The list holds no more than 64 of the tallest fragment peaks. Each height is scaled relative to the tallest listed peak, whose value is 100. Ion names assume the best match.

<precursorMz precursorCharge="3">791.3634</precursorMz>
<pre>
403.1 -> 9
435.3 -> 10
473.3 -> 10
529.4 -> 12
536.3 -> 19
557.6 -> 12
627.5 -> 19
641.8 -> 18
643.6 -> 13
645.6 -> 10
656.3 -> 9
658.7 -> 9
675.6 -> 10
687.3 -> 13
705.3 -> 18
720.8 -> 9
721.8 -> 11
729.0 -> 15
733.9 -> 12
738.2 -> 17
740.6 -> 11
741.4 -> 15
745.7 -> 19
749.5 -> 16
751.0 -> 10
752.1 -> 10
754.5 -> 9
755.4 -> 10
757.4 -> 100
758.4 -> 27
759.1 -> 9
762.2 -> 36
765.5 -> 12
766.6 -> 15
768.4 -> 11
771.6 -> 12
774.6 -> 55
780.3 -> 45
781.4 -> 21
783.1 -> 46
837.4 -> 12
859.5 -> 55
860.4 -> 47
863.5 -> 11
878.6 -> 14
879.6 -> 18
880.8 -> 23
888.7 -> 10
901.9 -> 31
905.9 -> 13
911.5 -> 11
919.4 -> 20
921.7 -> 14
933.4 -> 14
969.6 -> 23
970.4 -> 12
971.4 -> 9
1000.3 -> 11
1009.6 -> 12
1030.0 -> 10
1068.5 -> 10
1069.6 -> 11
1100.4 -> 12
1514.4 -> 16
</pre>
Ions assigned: y3 +PYR = 435.3 | y4 +T = 536.3 | y6 +LL = 762.2 | y7 +P = 859.5 | y12 2+ = 687.3 | y16 2+ = 880.8 | b11 2+ = 557.6 | b13 2+ +DG = 643.6 | b15 2+ +NI = 757.4 | b19 2+ = 969.6 | y9-H2O = 1068.5 | y9-NH3 = 1069.6
Candidates, best first:
#1 NSHSGENTGDDDGNIPLLTPYR (prob. 0.90)
Molecular formula: C98H150N30O39; Monoisotopic mass: 2371.0676 Da; Matched intensity: 28%; Measured neutral mass: 2371.068 Da

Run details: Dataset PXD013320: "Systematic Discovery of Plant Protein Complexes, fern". Origin (species): Ceratopteris richardii. Sample details: run type: fraction series; material: frond extract; extract: native extract, size exclusion chromatography. The proteins were cleaved with trypsin. Note that the instrument was Orbitrap Fusion. Fragment masses are of low resolution, good to about 0.5 m/z.